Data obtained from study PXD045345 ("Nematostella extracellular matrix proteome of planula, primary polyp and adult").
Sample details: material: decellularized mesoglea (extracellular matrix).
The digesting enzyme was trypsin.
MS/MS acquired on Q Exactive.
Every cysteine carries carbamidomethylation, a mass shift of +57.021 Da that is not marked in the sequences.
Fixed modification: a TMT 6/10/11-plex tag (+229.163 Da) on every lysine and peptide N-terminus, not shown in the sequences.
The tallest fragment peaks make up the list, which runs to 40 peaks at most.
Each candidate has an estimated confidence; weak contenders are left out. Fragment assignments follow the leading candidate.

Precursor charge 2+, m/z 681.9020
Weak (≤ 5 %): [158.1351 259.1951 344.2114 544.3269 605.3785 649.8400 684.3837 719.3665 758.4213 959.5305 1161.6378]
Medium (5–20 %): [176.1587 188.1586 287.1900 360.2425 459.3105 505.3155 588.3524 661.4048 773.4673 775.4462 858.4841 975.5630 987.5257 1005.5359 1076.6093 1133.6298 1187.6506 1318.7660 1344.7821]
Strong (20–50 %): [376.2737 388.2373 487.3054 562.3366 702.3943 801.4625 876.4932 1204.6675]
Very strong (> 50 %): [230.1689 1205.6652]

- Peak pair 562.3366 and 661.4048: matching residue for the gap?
  The gap is 99.0682, which matches valine (V), residue mass 99.0684.

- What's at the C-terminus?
  K, that is, lysine.

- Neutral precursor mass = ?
  A neutral mass of 1361.789 Da follows from (m/z − 1.00728) × 2.

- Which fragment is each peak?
  376.27: y1+ +K; 505.32: y2+ +E; 562.34: y3+ +G; 661.40: y4+ +V; 775.45: y5+ +N; 876.49: y6+ +T; 975.56: y7+ +V; 1076.61: y8+ +T; 287.19: b1+ +G; 388.24: b2+ +T; 487.31: b3+ +V; 588.35: b4+ +T; 702.39: b5+ +N; 801.46: b6+ +V; 858.48: b7+ +G; 987.53: b8+ +E; 544.33: y3-H2O+; 758.42: y5-NH3+; 684.38: b5-H2O+; 259.20: a1+; 360.24: a2+; 459.31: a3+; 773.47: a6+; 959.53: a8+; 230.17: intact tag

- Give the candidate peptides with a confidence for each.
  GTVTNVGEK (confidence 99%)

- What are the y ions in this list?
  y1, y2, y3, y4, y5, y6, y7 and y8.

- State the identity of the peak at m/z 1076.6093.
  m/z 1076.6093 corresponds to y8+, i.e. the last 8 residues (TVTNVGEK), charge 1+.